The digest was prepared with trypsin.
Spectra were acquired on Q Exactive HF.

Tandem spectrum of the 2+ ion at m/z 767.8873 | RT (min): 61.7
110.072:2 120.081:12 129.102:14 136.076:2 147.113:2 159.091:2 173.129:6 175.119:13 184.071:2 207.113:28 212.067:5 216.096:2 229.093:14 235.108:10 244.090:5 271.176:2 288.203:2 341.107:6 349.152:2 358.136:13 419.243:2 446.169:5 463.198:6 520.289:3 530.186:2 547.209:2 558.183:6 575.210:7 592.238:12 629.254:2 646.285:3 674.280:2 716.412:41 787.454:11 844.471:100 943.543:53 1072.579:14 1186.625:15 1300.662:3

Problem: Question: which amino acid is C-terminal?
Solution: Arginine [R].

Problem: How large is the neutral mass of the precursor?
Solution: 1533.760 Da [(m/z − 1.00728) × 2].

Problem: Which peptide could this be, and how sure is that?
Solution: SFNNEVGAPVTMLR (almost certain)

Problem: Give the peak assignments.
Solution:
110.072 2 n/a
120.081 12 immonium F
129.102 14 n/a
136.076 2 n/a
147.113 2 n/a
159.091 2 n/a
173.129 6 n/a
175.119 13 y1
184.071 2 n/a
207.113 28 a2
212.067 5 n/a
216.096 2 int. NE-CO
229.093 14 int. NN
235.108 10 b2
244.090 5 int. NE
271.176 2 y2-NH3
288.203 2 y2
341.107 6 n/a
349.152 2 b3
358.136 13 int. NNE
419.243 2 y3
446.169 5 b4-NH3
463.198 6 b4
520.289 3 y4
530.186 2 n/a
547.209 2 n/a
558.183 6 n/a
575.210 7 b5-NH3
592.238 12 b5
629.254 2 n/a
646.285 3 n/a
674.280 2 b6-NH3
716.412 41 y6
787.454 11 y7
844.471 100 y8
943.543 53 y9
1072.579 14 y10
1186.625 15 y11
1300.662 3 y12

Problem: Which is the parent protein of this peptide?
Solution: UDP-N-acetylmuramoyl-tripeptide--D-alanyl-D-alanine ligase (murF, A0AAJ5VDN2, Microbacterium maritypicum), residues 144 to 157.